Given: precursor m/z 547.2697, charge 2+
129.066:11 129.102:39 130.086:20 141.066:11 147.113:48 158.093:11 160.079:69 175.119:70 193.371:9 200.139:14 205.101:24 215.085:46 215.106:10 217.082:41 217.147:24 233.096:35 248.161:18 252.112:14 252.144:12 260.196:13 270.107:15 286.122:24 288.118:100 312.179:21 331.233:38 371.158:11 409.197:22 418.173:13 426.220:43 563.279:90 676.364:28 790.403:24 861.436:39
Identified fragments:
- y1, 175.119
- y2, 312.179
- y3, 426.220
- y4, 563.279
- y5, 676.364
- y6, 790.403
- y7, 861.436
- b2, 233.096
- b4, 418.173
- y1-NH3, 158.093
- y3-NH3, 409.197
- b2-H2O, 215.085
- b3-H2O, 286.122
- a2, 205.101
Peptide candidates:
1. MTANIHNHR: 0.99
Modified residues: none; Formula: C44H72N18O13S; Calculated mass: 1092.5247 Da; Precursor error: +0.1 ppm; Backbone bonds with an ion: 7 of 8; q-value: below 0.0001; Protein match: GMP synthase [glutamine-hydrolyzing] (guaA, B4EY59); Neutral mass: 1092.525 Da

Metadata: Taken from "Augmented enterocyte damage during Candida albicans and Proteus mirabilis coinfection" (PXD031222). Species in the dataset: Candida albicans and Proteus mirabilis HI4320. The sample: strain: HI4320; medium: KBM cell culture medium; treatment: none (unconditioned medium); time: 5 h. The enzyme used for digestion was trypsin. Source instrument: Q Exactive HF.